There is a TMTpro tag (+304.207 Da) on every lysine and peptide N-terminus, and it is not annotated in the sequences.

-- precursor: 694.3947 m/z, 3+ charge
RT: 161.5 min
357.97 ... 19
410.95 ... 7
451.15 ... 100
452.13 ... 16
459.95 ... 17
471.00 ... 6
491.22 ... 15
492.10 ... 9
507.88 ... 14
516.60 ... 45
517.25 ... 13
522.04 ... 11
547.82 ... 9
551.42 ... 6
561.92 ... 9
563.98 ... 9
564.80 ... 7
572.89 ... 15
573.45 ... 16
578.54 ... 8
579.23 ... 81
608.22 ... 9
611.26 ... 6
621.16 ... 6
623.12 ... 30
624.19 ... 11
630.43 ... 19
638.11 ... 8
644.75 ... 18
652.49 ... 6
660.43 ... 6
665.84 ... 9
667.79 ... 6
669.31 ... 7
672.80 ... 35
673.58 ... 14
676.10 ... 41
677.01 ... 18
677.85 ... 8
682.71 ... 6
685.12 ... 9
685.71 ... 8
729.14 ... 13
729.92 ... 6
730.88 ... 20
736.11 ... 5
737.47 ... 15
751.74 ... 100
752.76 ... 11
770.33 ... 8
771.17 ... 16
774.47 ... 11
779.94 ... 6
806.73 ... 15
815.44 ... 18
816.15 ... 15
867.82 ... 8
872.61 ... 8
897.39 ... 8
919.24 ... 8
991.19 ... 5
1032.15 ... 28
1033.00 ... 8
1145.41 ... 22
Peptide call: SVDGANAILDELQK
Confidence in the match: 99%
Runners-up: none in contention
Molecular formula: C78[13C]14H155N19[15N]4O30; Calculated monoisotopic mass: 2080.1661 Da; Explained intensity: 39%; Bonds covered: 6 of 13; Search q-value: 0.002
Interpreted peaks:
357.97 ... 19 unassigned
410.95 ... 7 unassigned
451.15 ... 100 y1
452.13 ... 16 y1 isotope
459.95 ... 17 unassigned
471.00 ... 6 unassigned
491.22 ... 15 b2
492.10 ... 9 unassigned
507.88 ... 14 b8-H2O²⁺
516.60 ... 45 b8²⁺
517.25 ... 13 unassigned
522.04 ... 11 unassigned
547.82 ... 9 unassigned
551.42 ... 6 unassigned
561.92 ... 9 unassigned
563.98 ... 9 unassigned
564.80 ... 7 unassigned
572.89 ... 15 unassigned
573.45 ... 16 b9²⁺ or y7-NH3²⁺
578.54 ... 8 unassigned
579.23 ... 81 y2
608.22 ... 9 unassigned
611.26 ... 6 unassigned
621.16 ... 6 unassigned
623.12 ... 30 unassigned
624.19 ... 11 unassigned
630.43 ... 19 unassigned
638.11 ... 8 unassigned
644.75 ... 18 unassigned
652.49 ... 6 unassigned
660.43 ... 6 unassigned
665.84 ... 9 unassigned
667.79 ... 6 unassigned
669.31 ... 7 unassigned
672.80 ... 35 unassigned
673.58 ... 14 unassigned
676.10 ... 41 unassigned
677.01 ... 18 unassigned
677.85 ... 8 unassigned
682.71 ... 6 unassigned
685.12 ... 9 unassigned
685.71 ... 8 unassigned
729.14 ... 13 unassigned
729.92 ... 6 unassigned
730.88 ... 20 unassigned
736.11 ... 5 unassigned
737.47 ... 15 unassigned
751.74 ... 100 b12²⁺
752.76 ... 11 unassigned
770.33 ... 8 unassigned
771.17 ... 16 unassigned
774.47 ... 11 unassigned
779.94 ... 6 unassigned
806.73 ... 15 unassigned
815.44 ... 18 unassigned
816.15 ... 15 unassigned
867.82 ... 8 unassigned
872.61 ... 8 unassigned
897.39 ... 8 unassigned
919.24 ... 8 b7
991.19 ... 5 unassigned
1032.15 ... 28 unassigned
1033.00 ... 8 unassigned
1145.41 ... 22 b9

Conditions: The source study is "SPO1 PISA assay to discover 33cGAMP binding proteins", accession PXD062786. Sample species: Bacillus phage SPO1. Infected lysate plus ligand (200 µM) heated 48–58 °C; soluble fraction reduced, alkylated, precipitated, trypsin/LysC digested, TMTpro 16-plex labelled, pooled, high-pH fractionated (6); Orbitrap Eclipse with FAIMS, 180-min nanoLC, SPS-MS3 quantification. Sample conditions: material: phage-infected cell lysate; extract: soluble protein after heat treatment (PISA); multiplexed conditions: buffer control, 3′3′-cGAMP 200 µM, 3′3′-cGG 200 µM; heat gradient 48–58 °C. Protein digestion was performed with trypsin. How were the spectra acquired? On Orbitrap Eclipse, using CID. Fragment tolerance: 0.5 m/z.